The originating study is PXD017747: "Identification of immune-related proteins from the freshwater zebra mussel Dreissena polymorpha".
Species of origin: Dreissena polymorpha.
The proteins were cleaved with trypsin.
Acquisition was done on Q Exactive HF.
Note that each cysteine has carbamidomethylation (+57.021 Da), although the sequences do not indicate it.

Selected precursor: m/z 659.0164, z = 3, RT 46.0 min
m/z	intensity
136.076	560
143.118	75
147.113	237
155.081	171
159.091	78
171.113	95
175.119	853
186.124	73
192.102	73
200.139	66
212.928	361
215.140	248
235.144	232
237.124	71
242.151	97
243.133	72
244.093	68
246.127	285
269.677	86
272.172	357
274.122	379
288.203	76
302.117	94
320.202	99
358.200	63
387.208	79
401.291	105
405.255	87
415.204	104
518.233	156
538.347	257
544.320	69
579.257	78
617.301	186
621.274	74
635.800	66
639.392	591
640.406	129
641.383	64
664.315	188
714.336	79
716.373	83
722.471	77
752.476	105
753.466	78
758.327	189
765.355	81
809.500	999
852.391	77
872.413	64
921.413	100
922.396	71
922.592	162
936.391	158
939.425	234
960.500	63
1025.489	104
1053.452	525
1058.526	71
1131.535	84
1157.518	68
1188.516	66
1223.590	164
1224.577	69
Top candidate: AGSRYETSSNLGITHLIR, very strong, 99%
Formula: C84H139N27O28
Calculated monoisotopic mass: 1974.0283 Da
Mass error: -0.5 ppm
Backbone bonds with an ion: 12 of 17
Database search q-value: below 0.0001
Protein match: Peptidase M16 N-terminal domain-containing protein (DPMN_026817, A0A9D4LU38)
Species: Dreissena polymorpha
Neutral mass: 1974.027 Da
Labelled peaks:
- 175.119: y(1) +R
- 288.203: y(2) +I
- 401.291: y(3) +L
- 538.347: y(4) +H
- 269.677: y(4)^2+
- 639.392: y(5) +T
- 320.202: y(5)^2+
- 752.476: y(6) +I
- 809.500: y(7) +G
- 405.255: y(7)^2+
- 922.592: y(8) +L
- 664.315: b(6)
- 765.355: b(7) +T
- 852.391: b(8) +S
- 939.425: b(9) +S
- 1053.452: b(10) +N
- 518.233: b(5)-17
- 921.413: b(9)-18
- 922.396: b(9)-17
- 143.118: int LG-28
- 171.113: int LG
- 215.140: int IT
- 136.076: imm. Y